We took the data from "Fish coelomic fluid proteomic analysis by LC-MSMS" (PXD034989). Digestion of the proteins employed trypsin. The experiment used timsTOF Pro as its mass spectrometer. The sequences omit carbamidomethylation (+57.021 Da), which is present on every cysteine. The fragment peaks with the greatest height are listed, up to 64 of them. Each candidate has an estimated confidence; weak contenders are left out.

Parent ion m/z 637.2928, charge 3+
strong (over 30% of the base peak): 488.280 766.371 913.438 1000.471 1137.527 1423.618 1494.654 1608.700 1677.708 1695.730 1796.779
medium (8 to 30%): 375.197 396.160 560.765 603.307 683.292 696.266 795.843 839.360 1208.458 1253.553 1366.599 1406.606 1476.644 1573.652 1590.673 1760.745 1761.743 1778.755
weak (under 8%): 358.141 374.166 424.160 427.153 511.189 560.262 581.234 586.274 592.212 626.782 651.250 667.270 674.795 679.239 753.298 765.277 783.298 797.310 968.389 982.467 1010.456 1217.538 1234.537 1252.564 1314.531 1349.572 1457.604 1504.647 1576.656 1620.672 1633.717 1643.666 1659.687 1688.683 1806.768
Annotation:
- y3, 375.197
- y4, 488.280
- y5, 603.307
- y6, 766.371
- y7, 913.438
- y8, 1000.471
- y9, 1137.527
- y10, 1252.564
- y10^2+, 626.782
- y11, 1366.599
- y12, 1423.618
- y13, 1494.654
- y14, 1608.700
- y15, 1695.730
- y16, 1796.779
- y8-H2O, 982.467
- y9-H2O^2+, 560.262
- y10-H2O, 1234.537
- y11-NH3, 1349.572
- y11-H2O^2+, 674.795
- y13-H2O, 1476.644
- y14-H2O^2+, 795.843
- y15-H2O, 1677.708
- y15-H2O^2+, 839.360
- y16-H2O, 1778.755
- internal-TSNA, 374.166
- y9-H2O^2+ isotope, 560.765
Suggested sequence: LTSNAGNDHSFYDLAER, confident
Calculated mass: 1908.8602 Da
Bond coverage: 14 of 16
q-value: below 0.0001
Measured neutral mass: 1908.857 Da
Stretches of unproven order: A15-R17